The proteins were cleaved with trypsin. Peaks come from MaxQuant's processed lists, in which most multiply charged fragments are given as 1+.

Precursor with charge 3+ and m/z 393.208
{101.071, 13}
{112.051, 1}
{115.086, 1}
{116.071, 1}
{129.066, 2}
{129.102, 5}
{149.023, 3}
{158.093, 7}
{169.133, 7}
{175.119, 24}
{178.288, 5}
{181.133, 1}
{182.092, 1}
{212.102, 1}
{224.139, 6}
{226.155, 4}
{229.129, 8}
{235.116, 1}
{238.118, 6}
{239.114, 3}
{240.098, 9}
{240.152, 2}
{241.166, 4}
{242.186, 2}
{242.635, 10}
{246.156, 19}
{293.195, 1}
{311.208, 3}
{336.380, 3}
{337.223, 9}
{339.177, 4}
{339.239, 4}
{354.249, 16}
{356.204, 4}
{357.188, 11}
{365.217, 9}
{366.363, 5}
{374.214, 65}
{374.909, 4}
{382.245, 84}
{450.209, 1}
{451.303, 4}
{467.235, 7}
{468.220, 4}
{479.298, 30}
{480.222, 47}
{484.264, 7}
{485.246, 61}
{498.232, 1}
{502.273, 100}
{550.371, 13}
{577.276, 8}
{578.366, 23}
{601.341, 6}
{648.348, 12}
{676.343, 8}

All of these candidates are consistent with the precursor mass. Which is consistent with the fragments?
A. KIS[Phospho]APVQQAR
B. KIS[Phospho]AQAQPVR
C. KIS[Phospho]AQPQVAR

Candidate A. Compare the matched b and y ions: 9 for A, 3 for B and 4 for C.

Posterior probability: 99%
Assignments:
175.12 y1
246.16 y2
374.21 y3
502.27 y4
601.34 y5
242.19 b2
480.22 b4
577.28 b5
676.34 b6
158.09 y1-NH3
229.13 y2-NH3
356.20 y3-H2O
357.19 y3-NH3
484.26 y4-H2O
485.25 y4-NH3
311.21 b3-H3PO4
382.25 b4-H3PO4
479.30 b5-H3PO4
240.15 b5-H3PO4++
578.37 b6-H3PO4
648.35 a6
101.07 imm Q